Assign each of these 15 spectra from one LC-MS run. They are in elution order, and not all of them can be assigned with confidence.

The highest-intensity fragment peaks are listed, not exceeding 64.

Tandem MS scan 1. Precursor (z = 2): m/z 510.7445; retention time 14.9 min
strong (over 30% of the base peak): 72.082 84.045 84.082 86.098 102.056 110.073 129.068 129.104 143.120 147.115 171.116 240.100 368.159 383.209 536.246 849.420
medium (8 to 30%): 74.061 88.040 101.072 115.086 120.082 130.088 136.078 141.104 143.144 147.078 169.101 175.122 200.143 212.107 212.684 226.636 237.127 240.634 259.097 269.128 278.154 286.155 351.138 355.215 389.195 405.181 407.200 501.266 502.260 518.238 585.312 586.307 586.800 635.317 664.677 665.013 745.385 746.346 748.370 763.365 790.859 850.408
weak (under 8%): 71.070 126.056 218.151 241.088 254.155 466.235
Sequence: EQQVEEMK [firm]
Molecular formula: C41H69N11O17S | Calculated mass: 1019.4594 Da | Intensity explained: 43% | Species: Homo sapiens | Measured neutral mass: 1019.474 Da | Stretches of unproven order: E1-Q2
Annotated peaks: 72.08 (V immonium) | 84.05 (E-H2O immonium) | 84.08 (K-NH3 immonium) | 101.07 (Q immonium) | 102.06 (a1) | 129.10 (y1-H2O) | 130.09 (y1-NH3) | 147.12 (y1) | 240.10 (b2-H2O) | 241.09 (b2-NH3) | 278.15 (y2) | 368.16 (b3-H2O) | 389.20 (y3-H2O) | 407.20 (y3) | 518.24 (y4-H2O) | 536.25 (y4) | 635.32 (y5) | 746.35 (y6-NH3) | 763.37 (y6)

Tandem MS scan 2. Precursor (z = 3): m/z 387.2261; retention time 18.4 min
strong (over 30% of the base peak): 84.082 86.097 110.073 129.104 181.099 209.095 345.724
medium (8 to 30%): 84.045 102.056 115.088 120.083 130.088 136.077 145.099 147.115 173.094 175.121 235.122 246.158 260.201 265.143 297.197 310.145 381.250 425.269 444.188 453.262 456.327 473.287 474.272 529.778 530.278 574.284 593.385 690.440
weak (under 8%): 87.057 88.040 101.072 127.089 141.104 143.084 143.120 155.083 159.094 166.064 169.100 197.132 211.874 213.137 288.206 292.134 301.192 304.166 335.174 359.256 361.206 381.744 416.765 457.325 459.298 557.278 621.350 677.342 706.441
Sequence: EPTAAPHPVLK [firm]
Molecular formula: C53H86N14O15 | Calculated mass: 1158.6397 Da | Intensity explained: 52% | Species: Homo sapiens | Measured neutral mass: 1158.656 Da | Stretches of unproven order: E1-T3, P8-V9
Annotated peaks: 84.05 (E-H2O immonium) | 84.08 (K-NH3 immonium) | 86.10 (L/I immonium) | 102.06 (a1) | 110.07 (H immonium) | 129.10 (y1-H2O) | 130.09 (y1-NH3) | 147.12 (y1) | 209.10 (b2-H2O) | 260.20 (y2) | 297.20 (y5^2) | 310.15 (b3-H2O) | 345.72 (y6^2) | 416.77 (y8^2) | 456.33 (y4) | 593.39 (y5) | 690.44 (y6)

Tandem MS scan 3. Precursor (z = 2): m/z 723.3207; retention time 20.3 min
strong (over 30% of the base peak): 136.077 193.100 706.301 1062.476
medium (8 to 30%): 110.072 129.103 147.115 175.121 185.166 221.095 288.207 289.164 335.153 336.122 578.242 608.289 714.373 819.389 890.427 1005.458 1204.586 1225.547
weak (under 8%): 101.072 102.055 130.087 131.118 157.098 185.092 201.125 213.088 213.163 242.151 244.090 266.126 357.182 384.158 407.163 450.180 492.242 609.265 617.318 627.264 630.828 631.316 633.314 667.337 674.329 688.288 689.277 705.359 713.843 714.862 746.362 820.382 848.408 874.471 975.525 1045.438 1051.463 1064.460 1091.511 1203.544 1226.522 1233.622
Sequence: GYYGDALQQDC[Carbamidomethyl]R [firm]
Molecular formula: C60H88N18O22S | Calculated mass: 1444.6041 Da | Intensity explained: 63% | Species: Homo sapiens | Measured neutral mass: 1444.627 Da | Stretches of unproven order: G1-Y2
Annotated peaks: 101.07 (Q immonium) | 136.08 (Y immonium) | 175.12 (y1) | 193.10 (a2) | 221.10 (b2) | 242.15 (internal LQ) | 335.15 (y2) | 336.12 (internal YGD) | 357.18 (internal GDAL) | 384.16 (b3) | 407.16 (internal YGDA) | 450.18 (y3) | 578.24 (y4) | 688.29 (y5-H2O) | 689.28 (y5-NH3) | 706.30 (y5) | 819.39 (y6) | 890.43 (y7) | 1005.46 (y8) | 1045.44 (y9-NH3) | 1062.48 (y9) | 1225.55 (y10)

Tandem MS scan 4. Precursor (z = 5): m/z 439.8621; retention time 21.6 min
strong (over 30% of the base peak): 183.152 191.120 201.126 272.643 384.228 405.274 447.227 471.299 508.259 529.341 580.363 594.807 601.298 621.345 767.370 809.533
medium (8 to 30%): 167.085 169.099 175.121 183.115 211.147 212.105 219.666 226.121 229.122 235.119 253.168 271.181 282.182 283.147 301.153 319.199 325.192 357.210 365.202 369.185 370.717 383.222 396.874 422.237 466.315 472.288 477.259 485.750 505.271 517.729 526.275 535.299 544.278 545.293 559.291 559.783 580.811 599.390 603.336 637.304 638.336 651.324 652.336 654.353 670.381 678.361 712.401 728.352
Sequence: AFNKPHLAN[Deamidated]GHVVPIKPQVK [tentative]; else AFN[Deamidated]KPHLANGHVVPIKPQVK [speculative]
Localization is not certain.
Measured neutral mass: 2194.274 Da
Annotated peaks for the first candidate: 191.12 (a2) | 357.21 (y3-NH3) | 396.87 (b11^3) | 405.27 (y7^2) | 471.30 (y4) | 526.28 (b10^2) | 594.81 (b11^2) | 599.39 (y5) | 809.53 (y7)

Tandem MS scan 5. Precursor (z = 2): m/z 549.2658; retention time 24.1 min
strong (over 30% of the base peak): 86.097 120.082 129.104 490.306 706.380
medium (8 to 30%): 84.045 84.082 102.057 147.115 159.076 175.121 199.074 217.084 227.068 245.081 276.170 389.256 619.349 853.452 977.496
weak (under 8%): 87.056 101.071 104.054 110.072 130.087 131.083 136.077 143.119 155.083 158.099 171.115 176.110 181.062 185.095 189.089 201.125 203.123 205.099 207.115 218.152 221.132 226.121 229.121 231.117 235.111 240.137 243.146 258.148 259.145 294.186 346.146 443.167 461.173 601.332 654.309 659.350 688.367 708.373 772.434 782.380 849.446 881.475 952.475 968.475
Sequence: EDFSETLTR [firm]
Molecular formula: C46H72N12O19 | Calculated mass: 1096.5037 Da | Intensity explained: 59% | Species: Homo sapiens | Measured neutral mass: 1096.517 Da | Stretches of unproven order: none
Annotated peaks: 84.05 (E-H2O immonium) | 86.10 (L/I immonium) | 102.06 (a1) | 120.08 (F immonium) | 175.12 (y1) | 207.12 (internal FS-CO) | 217.08 (a2) | 227.07 (b2-H2O) | 235.11 (internal FS) | 245.08 (b2) | 259.15 (y2-NH3) | 276.17 (y2) | 389.26 (y3) | 461.17 (b4-H2O) | 490.31 (y4) | 601.33 (y5-H2O) | 619.35 (y5) | 688.37 (y6-H2O) | 706.38 (y6) | 853.45 (y7) | 968.48 (y8)

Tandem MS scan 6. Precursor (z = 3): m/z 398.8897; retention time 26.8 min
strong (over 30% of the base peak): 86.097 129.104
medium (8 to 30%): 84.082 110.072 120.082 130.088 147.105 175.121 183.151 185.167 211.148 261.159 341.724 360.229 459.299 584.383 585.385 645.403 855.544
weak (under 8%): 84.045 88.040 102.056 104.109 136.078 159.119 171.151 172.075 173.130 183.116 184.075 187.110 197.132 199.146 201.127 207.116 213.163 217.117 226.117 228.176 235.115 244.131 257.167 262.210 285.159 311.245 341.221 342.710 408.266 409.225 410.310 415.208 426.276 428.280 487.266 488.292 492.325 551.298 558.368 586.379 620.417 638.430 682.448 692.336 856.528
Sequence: unknown
Measured neutral mass: 1193.647 Da

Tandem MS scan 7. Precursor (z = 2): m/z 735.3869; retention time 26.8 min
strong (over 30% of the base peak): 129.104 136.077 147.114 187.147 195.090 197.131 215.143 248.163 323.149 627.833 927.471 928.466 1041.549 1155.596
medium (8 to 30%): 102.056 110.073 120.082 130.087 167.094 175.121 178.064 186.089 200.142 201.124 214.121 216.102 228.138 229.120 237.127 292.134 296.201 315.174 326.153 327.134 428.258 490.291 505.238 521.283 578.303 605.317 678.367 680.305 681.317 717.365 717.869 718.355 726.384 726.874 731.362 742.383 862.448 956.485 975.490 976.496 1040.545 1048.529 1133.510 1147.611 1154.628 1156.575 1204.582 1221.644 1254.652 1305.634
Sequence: GHQVATDALVAMEK [tentative]
Measured neutral mass: 1468.759 Da
Annotated peaks: 102.06 (E immonium) | 110.07 (H immonium) | 129.10 (y1-H2O) | 130.09 (y1-NH3) | 147.11 (y1) | 167.09 (a2) | 195.09 (b2) | 323.15 (b3) | 726.38 (p-H2O^2) | 726.87 (p-NH3^2) | 975.49 (b10-NH3) | 1147.61 (y11) | 1305.63 (b13-H2O)

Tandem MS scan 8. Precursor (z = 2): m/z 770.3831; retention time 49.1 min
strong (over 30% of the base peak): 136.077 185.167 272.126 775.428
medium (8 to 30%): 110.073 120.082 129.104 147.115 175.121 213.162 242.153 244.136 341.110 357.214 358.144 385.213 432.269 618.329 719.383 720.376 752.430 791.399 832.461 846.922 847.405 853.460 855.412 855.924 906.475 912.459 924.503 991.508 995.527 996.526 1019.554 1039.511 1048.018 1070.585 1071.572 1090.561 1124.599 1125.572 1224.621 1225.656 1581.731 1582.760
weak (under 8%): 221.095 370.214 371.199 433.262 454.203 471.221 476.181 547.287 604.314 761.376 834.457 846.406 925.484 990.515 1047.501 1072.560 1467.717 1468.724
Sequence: YGNDALMPSLTETK [good]
Molecular formula: C66H106N16O24S | Calculated mass: 1538.7287 Da | Intensity explained: 19% | Species: Homo sapiens | Measured neutral mass: 1538.752 Da | Stretches of unproven order: Y1-G2, N3-A5, P8-T13
Annotated peaks: 129.10 (y1-H2O) | 136.08 (Y immonium) | 147.12 (y1) | 221.10 (b2) | 761.38 (p-H2O^2) | 775.43 (y7) | 906.48 (y8) | 1019.55 (y9)

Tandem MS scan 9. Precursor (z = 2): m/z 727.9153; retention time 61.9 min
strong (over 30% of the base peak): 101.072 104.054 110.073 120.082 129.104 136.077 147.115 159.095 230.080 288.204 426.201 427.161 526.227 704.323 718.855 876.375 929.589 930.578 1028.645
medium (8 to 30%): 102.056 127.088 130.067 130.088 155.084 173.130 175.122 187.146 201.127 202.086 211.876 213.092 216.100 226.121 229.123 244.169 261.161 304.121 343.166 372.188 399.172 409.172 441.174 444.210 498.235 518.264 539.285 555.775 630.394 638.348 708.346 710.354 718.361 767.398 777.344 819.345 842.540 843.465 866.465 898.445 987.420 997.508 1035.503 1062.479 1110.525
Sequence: DSSHVSLVQLTLR [firm]
Molecular formula: C62H107N19O21 | Calculated mass: 1453.7889 Da | Intensity explained: 25% | Species: Homo sapiens | Measured neutral mass: 1453.816 Da | Stretches of unproven order: D1-H4, L7-V8, Q9-T11
Annotated peaks: 101.07 (Q immonium) | 110.07 (H immonium) | 175.12 (y1) | 288.20 (y2) | 427.16 (b4) | 498.24 (a5) | 526.23 (b5) | 630.39 (y5) | 842.54 (y7) | 929.59 (y8) | 1028.65 (y9)

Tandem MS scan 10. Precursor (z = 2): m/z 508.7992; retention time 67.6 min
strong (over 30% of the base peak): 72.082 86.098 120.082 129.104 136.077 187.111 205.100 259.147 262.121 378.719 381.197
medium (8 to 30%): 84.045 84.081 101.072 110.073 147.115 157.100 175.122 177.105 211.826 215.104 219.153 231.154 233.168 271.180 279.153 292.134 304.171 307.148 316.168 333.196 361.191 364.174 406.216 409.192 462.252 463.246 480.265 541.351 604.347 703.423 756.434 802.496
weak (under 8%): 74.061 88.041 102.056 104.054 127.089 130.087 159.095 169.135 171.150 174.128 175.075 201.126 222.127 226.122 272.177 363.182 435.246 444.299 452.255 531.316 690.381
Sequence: DVVVSAIWK [fair]
Measured neutral mass: 1015.584 Da
Annotated peaks: 72.08 (V immonium) | 84.08 (K-NH3 immonium) | 86.10 (L/I immonium) | 88.04 (a1) | 129.10 (y1-H2O) | 130.09 (y1-NH3) | 147.12 (y1) | 159.10 (W immonium) | 187.11 (a2) | 215.10 (b2) | 316.17 (y2-NH3) | 333.20 (y2) | 604.35 (y5) | 703.42 (y6) | 802.50 (y7)

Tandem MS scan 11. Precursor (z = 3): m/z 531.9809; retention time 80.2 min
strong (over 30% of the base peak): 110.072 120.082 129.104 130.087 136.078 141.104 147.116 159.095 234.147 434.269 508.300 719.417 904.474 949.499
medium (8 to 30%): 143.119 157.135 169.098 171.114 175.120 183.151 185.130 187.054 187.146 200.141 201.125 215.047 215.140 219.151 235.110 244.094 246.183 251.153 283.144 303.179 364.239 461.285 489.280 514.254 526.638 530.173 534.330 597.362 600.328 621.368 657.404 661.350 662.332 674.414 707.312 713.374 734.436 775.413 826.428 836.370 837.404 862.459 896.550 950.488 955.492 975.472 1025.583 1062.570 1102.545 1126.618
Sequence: APILHLSGMDVTIVK [good]
Molecular formula: C72H124N18O20S | Calculated mass: 1592.8960 Da | Intensity explained: 21% | Species: Homo sapiens | Measured neutral mass: 1592.921 Da | Stretches of unproven order: A1-P2, G8-M9, D10-I13, V14-K15
Annotated peaks: 110.07 (H immonium) | 129.10 (y1-H2O) | 130.09 (y1-NH3) | 141.10 (a2) | 169.10 (b2) | 246.18 (y2) | 600.33 (y11^2) | 674.41 (y6) | 862.46 (y8) | 949.50 (y9) | 1062.57 (y10)

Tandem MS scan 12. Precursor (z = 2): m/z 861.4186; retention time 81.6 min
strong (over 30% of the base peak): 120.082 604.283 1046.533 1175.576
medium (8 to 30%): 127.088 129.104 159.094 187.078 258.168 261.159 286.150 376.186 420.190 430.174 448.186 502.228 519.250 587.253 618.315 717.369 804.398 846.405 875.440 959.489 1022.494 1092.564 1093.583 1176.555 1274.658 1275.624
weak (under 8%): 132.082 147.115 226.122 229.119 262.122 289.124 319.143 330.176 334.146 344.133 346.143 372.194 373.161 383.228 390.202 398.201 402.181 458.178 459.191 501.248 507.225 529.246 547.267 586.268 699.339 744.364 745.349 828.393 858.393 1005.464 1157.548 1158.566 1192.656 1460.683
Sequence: GGFGEVESIELPMDNK [firm]
Molecular formula: C74H116N18O27S | Calculated mass: 1720.7978 Da | Intensity explained: 60% | Species: Homo sapiens | Measured neutral mass: 1720.823 Da | Stretches of unproven order: none
Annotated peaks: 120.08 (F immonium) | 129.10 (y1-H2O) | 147.12 (y1) | 229.12 (internal EV) | 261.16 (y2) | 262.12 (b3) | 319.14 (b4) | 334.15 (internal FGE) | 344.13 (internal PMD) | 376.19 (y3) | 420.19 (a5) | 430.17 (b5-H2O) | 448.19 (b5) | 458.18 (internal PMDN) | 507.23 (y4) | 529.25 (b6-H2O) | 586.27 (y5-H2O) | 587.25 (y5-NH3) | 604.28 (y5) | 717.37 (y6) | 804.40 (y14^2) | 828.39 (y7-H2O) | 846.41 (y7) | 959.49 (y8) | 1005.46 (b10) | 1046.53 (y9) | 1175.58 (y10)

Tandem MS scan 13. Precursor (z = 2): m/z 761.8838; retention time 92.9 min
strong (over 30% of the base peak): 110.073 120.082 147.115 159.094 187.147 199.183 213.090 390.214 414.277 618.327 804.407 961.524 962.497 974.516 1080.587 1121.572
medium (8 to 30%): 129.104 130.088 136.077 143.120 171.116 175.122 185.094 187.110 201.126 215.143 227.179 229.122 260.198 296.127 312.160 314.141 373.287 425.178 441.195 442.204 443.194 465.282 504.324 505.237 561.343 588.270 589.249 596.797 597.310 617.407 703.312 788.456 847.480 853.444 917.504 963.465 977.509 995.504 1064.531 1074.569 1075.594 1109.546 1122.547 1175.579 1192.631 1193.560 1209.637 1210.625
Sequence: DPTEYENLFPGLK [firm]
Molecular formula: C70H103N15O23 | Calculated mass: 1521.7351 Da | Intensity explained: 30% | Species: Homo sapiens | Measured neutral mass: 1521.753 Da | Stretches of unproven order: D1-P2, N7-L8, P10-G11
Annotated peaks: 120.08 (F immonium) | 129.10 (y1-H2O) | 130.09 (y1-NH3) | 136.08 (Y immonium) | 147.12 (y1) | 185.09 (a2) | 213.09 (b2) | 260.20 (y2) | 296.13 (b3-H2O) | 314.14 (b3) | 414.28 (y4) | 425.18 (b4-H2O) | 561.34 (y5) | 596.80 (y10-NH3^2) | 788.46 (y7) | 917.50 (y8) | 1080.59 (y9) | 1209.64 (y10)

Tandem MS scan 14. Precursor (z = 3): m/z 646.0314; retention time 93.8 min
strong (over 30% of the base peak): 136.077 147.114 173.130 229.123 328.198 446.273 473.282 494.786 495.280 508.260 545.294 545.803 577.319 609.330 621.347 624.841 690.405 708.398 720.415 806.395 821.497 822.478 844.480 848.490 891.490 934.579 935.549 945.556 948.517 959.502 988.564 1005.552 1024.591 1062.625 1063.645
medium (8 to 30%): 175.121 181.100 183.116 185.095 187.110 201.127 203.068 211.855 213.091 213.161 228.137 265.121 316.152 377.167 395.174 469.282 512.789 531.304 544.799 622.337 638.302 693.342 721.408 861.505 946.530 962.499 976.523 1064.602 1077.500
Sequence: HEQILVLDPPTDLKFK[Carbamyl] [tentative]; else HEQILVLDPPTDLK[Carbamyl]FK [speculative]
Localization is not certain.
Species: Homo sapiens | Measured neutral mass: 1935.072 Da
Annotated peaks for the first candidate: 377.17 (b3-H2O) | 395.17 (b3) | 494.79 (y8^2) | 508.26 (b4) | 621.35 (b5) | 720.42 (b6) | 891.49 (y15-NH3^2) | 948.52 (b8) | 988.56 (y8)

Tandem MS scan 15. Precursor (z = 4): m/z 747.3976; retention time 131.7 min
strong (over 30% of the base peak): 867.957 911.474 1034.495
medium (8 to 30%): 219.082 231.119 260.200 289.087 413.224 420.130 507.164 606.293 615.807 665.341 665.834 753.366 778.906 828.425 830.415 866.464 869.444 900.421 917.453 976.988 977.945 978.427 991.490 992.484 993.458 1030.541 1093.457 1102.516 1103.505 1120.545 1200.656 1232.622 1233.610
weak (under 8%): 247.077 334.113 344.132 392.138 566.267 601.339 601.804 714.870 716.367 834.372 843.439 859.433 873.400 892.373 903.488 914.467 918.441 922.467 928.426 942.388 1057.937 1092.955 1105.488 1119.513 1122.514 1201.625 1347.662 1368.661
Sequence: HVDAHATLNDGVVVQVMGLLSNN[Deamidated]NQALR [fair]; else HVDAHATLNDGVVVQVMGLLSNNN[Deamidated]QALR [speculative]
Localization is not certain.
Measured neutral mass: 2985.561 Da
Annotated peaks for the first candidate: 566.27 (b11^2) | 601.34 (y5) | 615.81 (b12^2) | 665.34 (b13^2) | 714.87 (b14^2) | 716.37 (y6) | 778.91 (b15^2) | 828.43 (b16^2) | 830.42 (y7) | 900.42 (y8-NH3) | 917.45 (y8) | 922.47 (b18^2) | 1030.54 (y9) | 1200.66 (y11)

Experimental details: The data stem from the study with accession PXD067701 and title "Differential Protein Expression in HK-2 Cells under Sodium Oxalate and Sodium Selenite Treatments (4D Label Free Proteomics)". Origin (species): Homo sapiens. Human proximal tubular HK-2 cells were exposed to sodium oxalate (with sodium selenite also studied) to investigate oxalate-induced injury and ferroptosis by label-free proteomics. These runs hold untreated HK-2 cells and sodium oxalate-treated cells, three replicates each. Conditions of this sample: strain: HK-2; material: cells; treatment: sodium oxalate. The protein sample was treated with trypsin for digestion. The spectra come from Q Exactive, and fragmentation was by HCD.